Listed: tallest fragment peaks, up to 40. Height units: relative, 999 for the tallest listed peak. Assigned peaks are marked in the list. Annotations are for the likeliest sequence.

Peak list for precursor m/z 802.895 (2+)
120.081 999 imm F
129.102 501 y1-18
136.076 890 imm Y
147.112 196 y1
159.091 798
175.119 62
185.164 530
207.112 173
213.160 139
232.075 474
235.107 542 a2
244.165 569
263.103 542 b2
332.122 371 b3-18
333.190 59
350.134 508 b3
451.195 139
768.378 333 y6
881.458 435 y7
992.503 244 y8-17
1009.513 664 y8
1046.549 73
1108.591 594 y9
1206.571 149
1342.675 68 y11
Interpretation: FDSFVQLEESYLK (firm)
Theoretical neutral mass: 1603.7770 Da | Bond coverage: 7 of 12 | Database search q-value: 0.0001 | From protein: Methyl-accepting chemotaxis transducer (PP_1488, Q88MT0) | Location: 114-126 | Measured neutral mass: 1603.775 Da

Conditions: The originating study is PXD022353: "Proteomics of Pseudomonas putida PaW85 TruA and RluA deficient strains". Material from Pseudomonas putida KT2440 was analysed. Recorded for this sample: strain: PaW85 (KT2440 isogenic); material: whole cells; genotype: truA deletion; medium: M9 glucose + casamino acids; time: mid-log phase. Digestion of the proteins employed trypsin. Instrument: LTQ Orbitrap XL.